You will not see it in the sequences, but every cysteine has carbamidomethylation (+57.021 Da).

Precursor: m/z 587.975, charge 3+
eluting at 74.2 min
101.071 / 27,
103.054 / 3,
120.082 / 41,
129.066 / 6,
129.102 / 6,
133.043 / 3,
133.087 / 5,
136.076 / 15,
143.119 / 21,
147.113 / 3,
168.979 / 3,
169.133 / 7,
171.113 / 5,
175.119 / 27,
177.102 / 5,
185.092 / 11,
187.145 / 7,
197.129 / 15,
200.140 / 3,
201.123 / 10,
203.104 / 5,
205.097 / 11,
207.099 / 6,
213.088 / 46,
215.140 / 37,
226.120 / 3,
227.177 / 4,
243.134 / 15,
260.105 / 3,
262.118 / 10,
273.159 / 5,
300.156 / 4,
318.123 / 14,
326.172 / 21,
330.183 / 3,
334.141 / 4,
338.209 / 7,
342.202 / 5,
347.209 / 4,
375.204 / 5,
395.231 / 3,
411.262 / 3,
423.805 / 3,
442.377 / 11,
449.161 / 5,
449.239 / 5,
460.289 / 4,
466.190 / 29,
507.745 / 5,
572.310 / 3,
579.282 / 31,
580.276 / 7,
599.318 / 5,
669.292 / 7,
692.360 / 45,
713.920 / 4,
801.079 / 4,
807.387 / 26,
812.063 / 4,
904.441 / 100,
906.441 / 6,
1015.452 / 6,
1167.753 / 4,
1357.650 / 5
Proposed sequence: ELLGFGIQPDIIMCR, probability 99%
Matched intensity: 71%; Backbone bonds with an ion: 6 of 14; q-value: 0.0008; Neutral mass: 1760.903 Da
Peak annotations:
m/z 101.071: Imm-Q
m/z 120.082: Imm-F
m/z 133.043: Imm-C(cam)
m/z 143.119: int. LG-CO
m/z 171.113: int. LG
m/z 175.119: y1
m/z 177.102: int. GF-CO
m/z 185.092: int. PD-CO
m/z 205.097: int. GF
m/z 213.088: int. PD
m/z 215.140: a2
m/z 226.120: int. QP
m/z 227.177: int. LL
m/z 243.134: b2
m/z 262.118: int. GFG
m/z 318.123: y2-NH3
m/z 326.172: int. PDI
m/z 338.209: b3-H2O
m/z 342.202: int. DII
m/z 375.204: int. LGFG
m/z 395.231: b4-H2O
m/z 449.161: y3-NH3
m/z 466.190: y3
m/z 507.745: y8-H2O²⁺
m/z 599.318: b6-H2O
m/z 692.360: y5
m/z 807.387: y6
m/z 904.441: y7

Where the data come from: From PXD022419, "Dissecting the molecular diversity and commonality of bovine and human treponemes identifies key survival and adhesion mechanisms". Sample conditions: material: cell pellet. The proteins were cleaved with trypsin. Analysis was carried out on Q Exactive.